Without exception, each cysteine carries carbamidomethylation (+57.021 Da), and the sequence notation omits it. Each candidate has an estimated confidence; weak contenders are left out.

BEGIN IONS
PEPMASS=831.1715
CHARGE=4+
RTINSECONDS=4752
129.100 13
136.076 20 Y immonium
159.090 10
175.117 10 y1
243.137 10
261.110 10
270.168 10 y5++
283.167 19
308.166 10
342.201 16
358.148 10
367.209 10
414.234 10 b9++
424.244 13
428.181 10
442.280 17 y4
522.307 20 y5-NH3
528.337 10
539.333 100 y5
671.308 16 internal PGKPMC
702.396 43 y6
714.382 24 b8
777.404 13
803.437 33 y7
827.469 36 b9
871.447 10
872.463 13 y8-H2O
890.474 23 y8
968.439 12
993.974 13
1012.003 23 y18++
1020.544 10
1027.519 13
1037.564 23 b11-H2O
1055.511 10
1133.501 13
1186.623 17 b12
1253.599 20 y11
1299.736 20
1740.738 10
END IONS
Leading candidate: ALKSGDAAIVEMIPGKPMCVESFSTYPPLGR - high, 90%
PTMs: only the fixed ones; Intensity explained: 63%; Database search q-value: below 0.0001; Precursor neutral mass: 3320.657 Da; Residues whose order the peaks leave open: A1-A8, V10-M12, P14-V20, E21-F23, P28-G30

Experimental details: The sample comes from Cyprinus carpio. Recorded for this sample: material: skin mucus; treatment: non-exposed control; group: non-exposed control. The sample was digested using trypsin. The mass spectrometer was TripleTOF 5600.